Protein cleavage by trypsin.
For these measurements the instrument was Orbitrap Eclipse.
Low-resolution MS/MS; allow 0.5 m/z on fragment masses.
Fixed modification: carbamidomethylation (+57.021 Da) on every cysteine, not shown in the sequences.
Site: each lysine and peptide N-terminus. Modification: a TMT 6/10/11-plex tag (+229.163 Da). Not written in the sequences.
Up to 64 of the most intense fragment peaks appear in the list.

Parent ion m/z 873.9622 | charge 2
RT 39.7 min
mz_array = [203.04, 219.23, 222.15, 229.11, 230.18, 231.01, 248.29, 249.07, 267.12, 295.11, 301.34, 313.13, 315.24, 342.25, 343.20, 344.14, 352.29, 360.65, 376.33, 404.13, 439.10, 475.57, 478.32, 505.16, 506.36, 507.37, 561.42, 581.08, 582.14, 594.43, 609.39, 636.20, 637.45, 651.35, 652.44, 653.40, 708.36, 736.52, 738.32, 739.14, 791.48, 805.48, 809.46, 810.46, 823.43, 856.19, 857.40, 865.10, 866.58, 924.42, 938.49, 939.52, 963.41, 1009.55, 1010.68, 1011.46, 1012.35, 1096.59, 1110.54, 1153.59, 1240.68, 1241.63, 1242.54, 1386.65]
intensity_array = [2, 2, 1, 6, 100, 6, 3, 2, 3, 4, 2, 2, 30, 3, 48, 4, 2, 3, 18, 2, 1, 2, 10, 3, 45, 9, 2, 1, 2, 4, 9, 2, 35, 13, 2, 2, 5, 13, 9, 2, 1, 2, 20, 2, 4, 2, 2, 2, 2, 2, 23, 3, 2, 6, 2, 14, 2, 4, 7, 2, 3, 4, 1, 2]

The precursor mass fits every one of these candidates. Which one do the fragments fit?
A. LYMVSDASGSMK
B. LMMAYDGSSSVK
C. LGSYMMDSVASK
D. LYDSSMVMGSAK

Answer: A
The number of matched b and y ions is 19 for A, 6 for B, 2 for C and 5 for D.

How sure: 99%
Ions assigned: y1 at 376.33 | y2 at 507.37 | y3 at 594.43 | y4 at 651.35 | y5 at 738.32 | y6 at 809.46 | y7 at 924.42 | y8 at 1011.46 | y9 at 1110.54 | y10 at 1241.63 | b1 at 343.20 | b2 at 506.36 | b3 at 637.45 | b4 at 736.52 | b5 at 823.43 | b6 at 938.49 | b7 at 1009.55 | b8 at 1096.59 | b9 at 1153.59 | b10 at 1240.68 | b5-H2O at 805.48 | a1 at 315.24 | a2 at 478.32 | a3 at 609.39 | a4 at 708.36 | y4 13C at 652.44 | y5 13C at 739.14 | y6 13C at 810.46 | b6 13C at 939.52 | b7 13C at 1010.68 | y8 13C at 1012.35 | y10 13C at 1242.54